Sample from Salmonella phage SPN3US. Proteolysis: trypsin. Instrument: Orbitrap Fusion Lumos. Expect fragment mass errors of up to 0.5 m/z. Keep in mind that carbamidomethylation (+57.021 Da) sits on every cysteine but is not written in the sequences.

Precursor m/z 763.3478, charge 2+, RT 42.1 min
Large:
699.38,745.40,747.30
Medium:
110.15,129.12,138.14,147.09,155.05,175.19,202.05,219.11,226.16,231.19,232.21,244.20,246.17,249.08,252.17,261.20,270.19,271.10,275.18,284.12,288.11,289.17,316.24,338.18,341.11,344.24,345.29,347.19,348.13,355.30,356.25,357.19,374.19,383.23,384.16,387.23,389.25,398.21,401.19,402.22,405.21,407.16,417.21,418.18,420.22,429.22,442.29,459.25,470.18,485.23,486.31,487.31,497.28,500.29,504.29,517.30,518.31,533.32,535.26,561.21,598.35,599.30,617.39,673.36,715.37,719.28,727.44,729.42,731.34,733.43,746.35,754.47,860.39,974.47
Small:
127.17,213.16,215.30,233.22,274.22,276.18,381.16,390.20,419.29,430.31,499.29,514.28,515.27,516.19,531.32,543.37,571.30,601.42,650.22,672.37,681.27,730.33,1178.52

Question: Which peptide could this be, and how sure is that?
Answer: AM[Oxidation]EGFNLPDHHNK
Match confidence: confident
Also possible: none close

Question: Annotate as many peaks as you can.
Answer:
110.15,imm(H)
129.12,y1-H2O
147.09,y1
219.11,b2
244.20,y2-NH3
261.20,y2
348.13,b3
374.19,y6(2+)
381.16,y3-NH3
387.23,b4-H2O
398.21,y3
405.21,b4
517.30,y4-H2O
535.26,y4
650.22,y5
747.30,y6
754.47,p-H2O(2+)
860.39,y7
974.47,y8
1178.52,y10

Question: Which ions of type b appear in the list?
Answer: b2, b3 and b4.

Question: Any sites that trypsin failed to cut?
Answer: Missed cleavages: none.